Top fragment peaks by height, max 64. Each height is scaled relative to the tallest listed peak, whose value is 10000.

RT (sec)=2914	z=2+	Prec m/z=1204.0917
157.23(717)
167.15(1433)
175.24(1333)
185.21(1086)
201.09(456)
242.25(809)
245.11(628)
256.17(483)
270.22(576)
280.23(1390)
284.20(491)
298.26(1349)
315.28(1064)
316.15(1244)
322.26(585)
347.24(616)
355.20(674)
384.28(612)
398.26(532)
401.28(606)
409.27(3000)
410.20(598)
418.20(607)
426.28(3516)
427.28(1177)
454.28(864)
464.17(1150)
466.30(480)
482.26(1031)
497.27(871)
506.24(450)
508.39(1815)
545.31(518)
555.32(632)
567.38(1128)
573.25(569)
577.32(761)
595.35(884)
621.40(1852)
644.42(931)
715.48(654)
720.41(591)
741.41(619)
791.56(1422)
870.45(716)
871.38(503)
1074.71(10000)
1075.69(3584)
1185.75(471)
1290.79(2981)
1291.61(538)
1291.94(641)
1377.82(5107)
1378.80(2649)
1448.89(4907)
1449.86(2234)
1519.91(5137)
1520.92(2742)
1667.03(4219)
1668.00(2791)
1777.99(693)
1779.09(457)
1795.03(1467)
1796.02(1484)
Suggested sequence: EDAPSLQFAASSEPGEAVIVSFR (confidence 99%)
Elemental formula: C106H163N27O37 | Precursor error: -0.6 ppm | Matched intensity: 73% | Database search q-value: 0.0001 | Protein: Translocon-associated protein subunit beta (551559, A0A7M7TFQ3) | Taxon: Apis mellifera
Fragment assignments: 175.24 [y1+]; 322.26 [y2+]; 409.27 [y3+]; 508.39 [y4+]; 621.40 [y5+]; 720.41 [y6+]; 791.56 [y7+]; 1074.71 [y10+]; 1290.79 [y12+]; 1377.82 [y13+]; 1448.89 [y14+]; 1519.91 [y15+]; 1667.03 [y16+]; 1795.03 [y17+]; 245.11 [b2+]; 316.15 [b3+]; 741.41 [b7+]; 157.23 [y1-H2O+]; 1185.75 [y11-H2O+]; 1777.99 [y17-NH3+]; 298.26 [b3-H2O+]; 482.26 [b5-H2O+]; 595.35 [b6-H2O+]; 870.45 [b8-H2O+]; 410.20 [y3+ isotope]; 1075.69 [y10+ isotope]; 1291.61 [y12+ isotope]; 1378.80 [y13+ isotope]; 1449.86 [y14+ isotope]; 1520.92 [y15+ isotope]; 1668.00 [y16+ isotope]; 1779.09 [y17-NH3+ isotope]; 1796.02 [y17+ isotope]

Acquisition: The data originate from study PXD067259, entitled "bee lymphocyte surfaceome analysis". The biological material was derived from Apis mellifera. Experimental condition: material: hemocytes; extract: cell-surface tryptic shaving peptides. Protease for the digest: trypsin. The spectra come from Orbitrap Exploris 240, and fragmentation was by HCD. The fragment scans are low resolution (about ±0.5 m/z).